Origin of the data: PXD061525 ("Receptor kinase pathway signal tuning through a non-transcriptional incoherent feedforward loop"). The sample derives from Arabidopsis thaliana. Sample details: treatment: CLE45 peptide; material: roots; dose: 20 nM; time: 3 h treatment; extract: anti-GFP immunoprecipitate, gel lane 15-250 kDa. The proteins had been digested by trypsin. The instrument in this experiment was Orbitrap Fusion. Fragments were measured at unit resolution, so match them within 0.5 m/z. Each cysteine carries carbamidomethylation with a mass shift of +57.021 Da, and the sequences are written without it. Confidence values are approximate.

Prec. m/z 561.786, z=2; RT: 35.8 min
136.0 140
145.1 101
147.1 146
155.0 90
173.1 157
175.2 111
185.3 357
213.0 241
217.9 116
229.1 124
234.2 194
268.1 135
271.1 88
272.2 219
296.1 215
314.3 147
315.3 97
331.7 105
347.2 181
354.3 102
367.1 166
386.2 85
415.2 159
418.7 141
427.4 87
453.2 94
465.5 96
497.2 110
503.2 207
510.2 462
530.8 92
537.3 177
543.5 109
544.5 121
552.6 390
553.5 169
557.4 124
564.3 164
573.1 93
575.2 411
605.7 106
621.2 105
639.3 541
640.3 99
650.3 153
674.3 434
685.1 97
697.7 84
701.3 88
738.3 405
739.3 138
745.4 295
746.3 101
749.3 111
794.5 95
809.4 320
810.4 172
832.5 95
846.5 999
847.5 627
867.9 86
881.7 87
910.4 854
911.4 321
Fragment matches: 175.2 (y1+ +R) | 510.2 (y4+ +MGM[Oxidation]) | 639.3 (y5+ +E) | 738.3 (y6+ +V) | 809.4 (y7+ +A) | 910.4 (y8+ +T) | 213.0 (b2+ +VL) | 314.3 (b3+ +T) | 185.3 (a2+) | 552.6 (precursor-H2O++) | 640.3 (y5+ M+1) | 739.3 (y6+ M+1) | 810.4 (y7+ M+1) | 911.4 (y8+ M+1)
Peptide: VLTAVEMGM[Oxidation]R
Confidence: likely
Alternative assignments: VLTAVEM[Oxidation]GMR (unlikely)